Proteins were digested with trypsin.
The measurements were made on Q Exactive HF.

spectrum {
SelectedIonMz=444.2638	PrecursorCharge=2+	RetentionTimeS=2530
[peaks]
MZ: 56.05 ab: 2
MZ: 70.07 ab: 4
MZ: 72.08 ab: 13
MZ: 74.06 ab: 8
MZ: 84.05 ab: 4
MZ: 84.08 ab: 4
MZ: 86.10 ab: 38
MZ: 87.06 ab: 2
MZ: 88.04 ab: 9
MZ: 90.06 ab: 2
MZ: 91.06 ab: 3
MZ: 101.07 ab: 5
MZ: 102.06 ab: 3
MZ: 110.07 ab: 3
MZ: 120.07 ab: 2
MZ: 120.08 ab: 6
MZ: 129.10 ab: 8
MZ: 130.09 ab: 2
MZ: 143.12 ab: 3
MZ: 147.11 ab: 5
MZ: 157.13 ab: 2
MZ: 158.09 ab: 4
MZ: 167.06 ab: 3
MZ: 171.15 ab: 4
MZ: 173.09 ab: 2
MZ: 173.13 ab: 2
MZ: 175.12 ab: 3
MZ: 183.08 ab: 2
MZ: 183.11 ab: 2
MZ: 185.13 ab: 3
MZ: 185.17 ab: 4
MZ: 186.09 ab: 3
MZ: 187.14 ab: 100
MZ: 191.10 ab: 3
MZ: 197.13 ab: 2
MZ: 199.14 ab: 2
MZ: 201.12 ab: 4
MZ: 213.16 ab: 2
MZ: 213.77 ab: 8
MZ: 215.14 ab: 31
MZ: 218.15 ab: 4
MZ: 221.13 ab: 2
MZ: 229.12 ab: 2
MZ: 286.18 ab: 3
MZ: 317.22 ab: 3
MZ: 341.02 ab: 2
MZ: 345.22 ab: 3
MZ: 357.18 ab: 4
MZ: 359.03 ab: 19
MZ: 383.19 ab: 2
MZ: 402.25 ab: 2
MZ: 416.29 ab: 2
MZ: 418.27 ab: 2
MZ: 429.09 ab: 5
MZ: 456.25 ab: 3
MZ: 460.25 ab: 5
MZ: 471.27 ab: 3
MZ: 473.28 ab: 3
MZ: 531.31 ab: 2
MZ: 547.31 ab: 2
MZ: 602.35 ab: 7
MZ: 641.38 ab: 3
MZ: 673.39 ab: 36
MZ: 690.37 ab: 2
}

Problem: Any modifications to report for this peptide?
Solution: No modifications to list.

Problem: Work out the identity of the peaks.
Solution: 147.11 -> y1+ +K | 218.15 -> y2+ +A | 317.22 -> y3+ +V | 416.29 -> y4+ +V | 531.31 -> y5+ +D | 602.35 -> y6+ +A | 673.39 -> y7+ +A | 215.14 -> b2+ +TL | 286.18 -> b3+ +A | 129.10 -> y1-H2O+ | 130.09 -> y1-NH3+ | 201.12 -> y2-NH3+ | 197.13 -> b2-H2O+ | 74.06 -> a1+ | 187.14 -> a2+ | 157.13 -> int. LA-CO | 171.15 -> int. VV-CO | 185.13 -> int. LA | 199.14 -> int. VV | 357.18 -> int. AADV | 72.08 -> immonium V | 84.08 -> immonium K-NH3 | 86.10 -> immonium L/I | 88.04 -> immonium D

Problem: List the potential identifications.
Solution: TLAADVVAK 99%

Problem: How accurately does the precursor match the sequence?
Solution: Theoretical m/z 444.2635; mass error +0.7 ppm.

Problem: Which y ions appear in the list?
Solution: y1, y2, y3, y4, y5, y6 and y7.